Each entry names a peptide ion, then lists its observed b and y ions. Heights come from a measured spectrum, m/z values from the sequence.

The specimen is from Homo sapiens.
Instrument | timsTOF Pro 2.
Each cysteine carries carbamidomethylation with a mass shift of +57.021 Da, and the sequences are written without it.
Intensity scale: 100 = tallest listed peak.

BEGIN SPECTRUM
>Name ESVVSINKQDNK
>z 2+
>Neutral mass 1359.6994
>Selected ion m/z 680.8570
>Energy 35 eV
#MZ, Intensity, ion
316.15, 15, b3+
415.22, 16, b4+
746.38, 18, y6+
859.46, 29, y7+
946.50, 100, y8+
1045.56, 15, y9+
1100.56, 77, b10+
END SPECTRUM

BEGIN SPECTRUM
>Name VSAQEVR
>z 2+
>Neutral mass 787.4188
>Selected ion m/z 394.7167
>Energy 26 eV
#MZ, Intensity, ion
274.19, 99, y2+
386.20, 5, b4+
403.23, 7, y3+
515.25, 3, b5+
531.29, 11, y4+
602.33, 41, y5+
689.36, 100, y6+
END SPECTRUM

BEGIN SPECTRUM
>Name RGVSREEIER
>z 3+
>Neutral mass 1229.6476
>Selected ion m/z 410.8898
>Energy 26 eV
#MZ, Intensity, ion
313.20, 33, b3+
400.23, 12, b4+
407.71, 70, b7++
417.25, 100, y3+
537.78, 17, y9++
675.33, 66, y5+
END SPECTRUM

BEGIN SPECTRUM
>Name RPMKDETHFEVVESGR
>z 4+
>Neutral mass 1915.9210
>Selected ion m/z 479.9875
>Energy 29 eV
#MZ, Intensity, ion
254.16, 7, b2+
257.15, 14, b4++
314.67, 9, b5++
319.17, 91, y3+
379.19, 8, b6++
385.20, 8, b3+
448.22, 92, y4+
461.74, 12, y8++
498.24, 100, b8++
513.30, 15, b4+
530.26, 12, y9++
547.28, 68, y5+
571.77, 48, b9++
628.32, 27, b5+
636.30, 52, b10++
646.35, 30, y6+
685.83, 9, b11++
702.82, 19, y12++
757.37, 15, b6+
775.39, 3, y7+
858.41, 6, b7+
922.46, 14, y8+
995.47, 16, b8+
END SPECTRUM

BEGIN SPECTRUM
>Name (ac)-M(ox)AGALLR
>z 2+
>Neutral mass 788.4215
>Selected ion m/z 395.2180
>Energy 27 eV
#MZ, Intensity, ion
261.09, 56, b2+
288.20, 100, y2+
389.15, 52, b4+
401.29, 28, y3+
529.35, 35, y5+
615.32, 48, b6+
END SPECTRUM

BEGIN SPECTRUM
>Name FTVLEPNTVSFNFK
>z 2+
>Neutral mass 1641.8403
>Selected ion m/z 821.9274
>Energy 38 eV
#MZ, Intensity, ion
249.12, 20, b2+
294.18, 12, y2+
348.19, 13, b3+
408.22, 5, y3+
461.28, 49, b4+
555.29, 53, y4+
590.32, 35, b5+
642.32, 26, y5+
741.39, 12, y6+
842.44, 13, y7+
902.46, 12, b8+
956.48, 22, y8+
1001.53, 23, b9+
1053.54, 100, y9+
1182.58, 16, y10+
1235.63, 17, b11+
1295.66, 17, y11+
END SPECTRUM

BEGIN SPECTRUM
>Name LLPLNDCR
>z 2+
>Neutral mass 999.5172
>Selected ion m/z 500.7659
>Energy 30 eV
#MZ, Intensity, ion
335.15, 36, y2+
450.18, 52, y3+
564.22, 97, y4+
677.30, 48, y5+
774.36, 100, y6+
END SPECTRUM

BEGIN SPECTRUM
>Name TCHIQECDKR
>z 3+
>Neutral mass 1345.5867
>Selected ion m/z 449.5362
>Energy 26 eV
#MZ, Intensity, ion
175.12, 21, y1+
262.09, 10, b2+
289.64, 22, y4++
303.21, 100, y2+
354.16, 15, y5++
385.17, 14, b6++
399.14, 31, b3+
418.19, 15, y6++
418.24, 57, y3+
474.73, 41, y7++
512.23, 30, b4+
543.26, 55, y8++
578.27, 78, y4+
623.28, 56, y9++
640.29, 14, b5+
707.31, 54, y5+
769.33, 10, b6+
835.37, 49, y6+
948.46, 28, y7+
1044.39, 2, b8+
END SPECTRUM

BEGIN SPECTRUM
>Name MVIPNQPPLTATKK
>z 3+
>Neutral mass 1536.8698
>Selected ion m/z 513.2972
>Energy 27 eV
#MZ, Intensity, ion
231.12, 37, b2+
275.21, 44, y2+
344.20, 63, b3+
379.74, 41, y7++
428.27, 39, y8++
441.25, 49, b4+
447.29, 100, y4+
548.34, 33, y5+
549.32, 36, y10++
555.30, 33, b5+
597.85, 67, y11++
654.39, 71, y12++
661.42, 19, y6+
758.48, 76, y7+
855.53, 94, y8+
1097.63, 50, y10+
1194.68, 49, y11+
END SPECTRUM

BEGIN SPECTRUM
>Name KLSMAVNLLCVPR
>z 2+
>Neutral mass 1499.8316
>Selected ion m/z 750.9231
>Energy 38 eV
#MZ, Intensity, ion
272.17, 90, y2+
329.22, 16, b3+
531.27, 48, y4+
531.30, 100, b5+
644.35, 16, y5+
757.44, 16, y6+
871.48, 21, y7+
970.55, 92, y8+
970.58, 18, b9+
1041.59, 54, y9+
1229.67, 59, b11+
1259.66, 82, y11+
END SPECTRUM

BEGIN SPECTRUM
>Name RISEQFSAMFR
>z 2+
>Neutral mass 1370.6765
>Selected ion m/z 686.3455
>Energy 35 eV
#MZ, Intensity, ion
270.19, 60, b2+
322.19, 61, y2+
453.23, 60, y3+
486.27, 89, b4+
524.26, 56, y4+
611.30, 45, y5+
614.33, 12, b5+
758.37, 53, y6+
761.39, 14, b6+
848.43, 39, b7+
886.42, 72, y7+
919.46, 26, b8+
1015.47, 26, y8+
1050.50, 100, b9+
1102.50, 25, y9+
1197.57, 12, b10+
1215.58, 56, y10+
END SPECTRUM

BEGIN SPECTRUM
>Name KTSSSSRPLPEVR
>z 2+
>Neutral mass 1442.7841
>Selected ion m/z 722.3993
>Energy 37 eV
#MZ, Intensity, ion
274.19, 43, y2+
491.25, 30, b5+
710.42, 28, y6+
734.38, 24, b7+
1170.61, 100, b11+
1214.65, 49, y11+
1269.68, 26, b12+
END SPECTRUM